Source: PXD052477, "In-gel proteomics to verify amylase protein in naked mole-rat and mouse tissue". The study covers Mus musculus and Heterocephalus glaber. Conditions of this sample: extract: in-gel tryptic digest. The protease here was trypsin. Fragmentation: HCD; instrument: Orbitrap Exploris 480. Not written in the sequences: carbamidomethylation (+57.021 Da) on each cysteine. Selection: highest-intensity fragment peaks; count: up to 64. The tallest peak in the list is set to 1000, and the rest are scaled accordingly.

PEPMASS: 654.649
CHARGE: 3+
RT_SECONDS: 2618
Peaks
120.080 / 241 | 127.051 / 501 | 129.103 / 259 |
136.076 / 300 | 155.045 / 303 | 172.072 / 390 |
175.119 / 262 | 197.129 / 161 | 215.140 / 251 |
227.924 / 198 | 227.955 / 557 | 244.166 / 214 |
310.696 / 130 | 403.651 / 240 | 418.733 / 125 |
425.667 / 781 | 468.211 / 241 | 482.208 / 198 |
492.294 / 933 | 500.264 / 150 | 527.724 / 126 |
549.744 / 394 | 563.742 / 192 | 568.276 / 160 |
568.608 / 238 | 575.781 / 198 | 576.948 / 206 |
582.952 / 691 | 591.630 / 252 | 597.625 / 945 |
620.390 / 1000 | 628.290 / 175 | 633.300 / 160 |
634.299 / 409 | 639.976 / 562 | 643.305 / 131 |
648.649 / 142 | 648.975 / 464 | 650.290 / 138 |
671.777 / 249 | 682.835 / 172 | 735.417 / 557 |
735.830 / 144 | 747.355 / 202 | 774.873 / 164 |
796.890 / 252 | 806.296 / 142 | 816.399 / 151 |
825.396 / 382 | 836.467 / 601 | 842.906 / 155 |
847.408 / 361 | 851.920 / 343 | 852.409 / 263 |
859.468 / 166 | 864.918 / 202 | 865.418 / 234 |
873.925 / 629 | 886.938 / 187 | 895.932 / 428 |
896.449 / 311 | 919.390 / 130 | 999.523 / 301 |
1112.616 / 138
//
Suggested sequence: GNPTVEVDLYTDKGLFR and a calcium ion in place of two protons (+37.947 Da), position not fixed by the fragments, 90%
From protein: phosphopyruvate hydratase (Eno1, G5C546); Location: 16-32
Peak assignments:
y1: 175.12
y4: 492.29
y5: 620.39
y5²⁺: 310.70
y6: 735.42
y7: 836.47
y7²⁺: 418.73
y8: 999.52
y8²⁺: 500.26
y9: 1112.62
y10²⁺: 633.30
y11²⁺: 682.84
y12²⁺: 747.36
y13²⁺: 796.89
y14²⁺: 847.41
y15²⁺: 895.93
y15³⁺: 597.63
b2: 172.07
b13²⁺: 735.83
y15-H2O²⁺: 886.94
b2-NH3: 155.05
precursor-H2O³⁺: 648.65
precursor-NH3³⁺: 648.98
F immonium: 120.08
Y immonium: 136.08